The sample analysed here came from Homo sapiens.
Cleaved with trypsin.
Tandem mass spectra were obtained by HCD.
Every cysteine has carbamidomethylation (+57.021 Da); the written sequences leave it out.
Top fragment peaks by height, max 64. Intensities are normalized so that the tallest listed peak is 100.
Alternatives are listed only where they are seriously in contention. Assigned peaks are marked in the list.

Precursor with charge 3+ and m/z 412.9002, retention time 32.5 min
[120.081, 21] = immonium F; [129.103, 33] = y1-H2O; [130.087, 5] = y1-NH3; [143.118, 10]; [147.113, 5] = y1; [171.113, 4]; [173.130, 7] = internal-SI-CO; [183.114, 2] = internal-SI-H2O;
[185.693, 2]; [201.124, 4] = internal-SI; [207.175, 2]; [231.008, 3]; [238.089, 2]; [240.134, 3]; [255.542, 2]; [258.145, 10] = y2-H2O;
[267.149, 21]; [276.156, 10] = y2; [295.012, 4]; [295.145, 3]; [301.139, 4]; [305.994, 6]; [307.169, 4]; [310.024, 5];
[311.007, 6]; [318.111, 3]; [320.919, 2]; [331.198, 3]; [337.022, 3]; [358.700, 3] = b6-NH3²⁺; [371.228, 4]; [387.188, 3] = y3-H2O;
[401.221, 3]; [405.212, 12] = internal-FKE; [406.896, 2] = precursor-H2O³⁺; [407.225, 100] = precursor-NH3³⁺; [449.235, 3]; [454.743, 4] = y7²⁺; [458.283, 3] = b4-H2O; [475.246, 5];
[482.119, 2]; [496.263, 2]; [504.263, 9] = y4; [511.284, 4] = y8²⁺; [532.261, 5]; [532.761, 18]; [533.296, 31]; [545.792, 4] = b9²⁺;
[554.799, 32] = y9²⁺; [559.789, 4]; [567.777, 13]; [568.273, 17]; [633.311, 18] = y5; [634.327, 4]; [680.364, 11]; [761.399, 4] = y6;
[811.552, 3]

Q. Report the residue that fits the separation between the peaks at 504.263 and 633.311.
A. A gap of 129.048 fits glutamate (E), residue mass 129.043.

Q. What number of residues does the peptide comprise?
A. 10 residues.

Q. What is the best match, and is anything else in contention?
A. KSIFKEVEEK
Probability correct: 0.99

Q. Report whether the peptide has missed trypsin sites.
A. The chain stayed uncut after K1 and K5, which makes 2.

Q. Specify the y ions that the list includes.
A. y1, y2, y4, y5, y6, y7, y8 and y9.

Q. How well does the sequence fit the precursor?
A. theoretical_mz=412.8993; error=+2.1 ppm.

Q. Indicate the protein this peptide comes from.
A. Pre-rRNA-processing protein TSR1 homolog (TSR1, Q2NL82), residues 538 to 547.